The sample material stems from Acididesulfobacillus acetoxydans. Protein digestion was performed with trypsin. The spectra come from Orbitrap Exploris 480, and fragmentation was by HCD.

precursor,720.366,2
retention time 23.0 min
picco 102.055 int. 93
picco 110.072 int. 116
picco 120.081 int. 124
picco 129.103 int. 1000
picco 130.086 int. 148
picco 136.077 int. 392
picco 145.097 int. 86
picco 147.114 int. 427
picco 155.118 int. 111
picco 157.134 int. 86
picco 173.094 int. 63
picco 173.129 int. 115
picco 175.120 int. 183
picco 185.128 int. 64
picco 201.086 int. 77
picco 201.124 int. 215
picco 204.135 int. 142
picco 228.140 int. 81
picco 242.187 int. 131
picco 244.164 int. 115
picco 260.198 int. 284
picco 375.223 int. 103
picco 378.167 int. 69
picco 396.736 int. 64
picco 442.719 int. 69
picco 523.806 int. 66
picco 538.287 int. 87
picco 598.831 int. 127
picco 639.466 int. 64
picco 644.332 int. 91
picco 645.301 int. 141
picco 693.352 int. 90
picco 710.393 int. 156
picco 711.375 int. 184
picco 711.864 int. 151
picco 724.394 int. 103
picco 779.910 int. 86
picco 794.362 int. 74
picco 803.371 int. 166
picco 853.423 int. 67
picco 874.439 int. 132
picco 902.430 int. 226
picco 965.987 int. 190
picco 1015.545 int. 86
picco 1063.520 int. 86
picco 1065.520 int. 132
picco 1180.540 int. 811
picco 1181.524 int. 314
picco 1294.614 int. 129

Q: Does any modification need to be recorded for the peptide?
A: Nope.

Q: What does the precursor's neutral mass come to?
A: Multiplying (m/z − 1.00728) by 2 gives a neutral mass of 1438.717 Da.

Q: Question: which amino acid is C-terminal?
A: K, lysine.

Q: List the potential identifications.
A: RFPEDASVYDLK, 0.99

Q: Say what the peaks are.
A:
102.06  E immonium
120.08  F immonium
129.10  y1-H2O
130.09  y1-NH3
136.08  Y immonium
147.11  y1
242.19  y2-H2O
260.20  y2
375.22  y3
378.17  int(VYD)
442.72  b8-H2O 2+
538.29  y4
645.30  b5
724.39  y6
803.37  b7
902.43  b8
1065.52  b9
1180.54  b10